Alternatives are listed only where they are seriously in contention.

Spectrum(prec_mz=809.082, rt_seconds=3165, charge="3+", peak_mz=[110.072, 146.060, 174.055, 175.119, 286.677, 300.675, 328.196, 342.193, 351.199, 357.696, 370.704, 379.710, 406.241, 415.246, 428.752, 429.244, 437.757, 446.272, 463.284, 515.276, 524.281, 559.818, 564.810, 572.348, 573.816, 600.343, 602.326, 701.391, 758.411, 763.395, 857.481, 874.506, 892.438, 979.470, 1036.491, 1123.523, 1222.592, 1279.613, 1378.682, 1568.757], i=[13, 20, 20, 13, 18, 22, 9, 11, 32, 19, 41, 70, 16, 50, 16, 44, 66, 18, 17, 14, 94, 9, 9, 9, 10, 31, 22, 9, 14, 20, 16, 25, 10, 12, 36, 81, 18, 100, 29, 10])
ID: [TMTpro]-GTHTGVW[Trp->Kynurenin]VGVSGSETSEALSR
How sure: fairly confident, 90%
Theoretical neutral mass: 2424.2206 Da
Backbone bonds with an ion: 15 of 20
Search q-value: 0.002
Taxon: Homo sapiens
Neutral mass: 2424.224 Da
Order not shown by the fragments: G1-T2, T15-E17, A18-S20
Assignments: 175.119 (y1), 446.272 (y4), 763.395 (y7), 892.438 (y8), 979.470 (y9), 1036.491 (y10), 1123.523 (y11), 1222.592 (y12), 1279.613 (y13), 1378.682 (y14), 1568.757 (y15), 463.284 (b2), 600.343 (b3), 300.675 (b3^2), 701.391 (b4), 351.199 (b4^2), 758.411 (b5), 379.710 (b5^2), 857.481 (b6), 429.244 (b6^2), 524.281 (b7^2), 573.816 (b8^2), 602.326 (b9^2), 342.193 (b4-18^2), 370.704 (b5-18^2), 515.276 (b7-18^2), 564.810 (b8-18^2), 572.348 (a3), 110.072 (imm H)

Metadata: Sample details: organism: Homo sapiens; influenza A virus; strain: A549; material: cells; fraction: F14. Protease used: trypsin. Note that fragmentation was by HCD.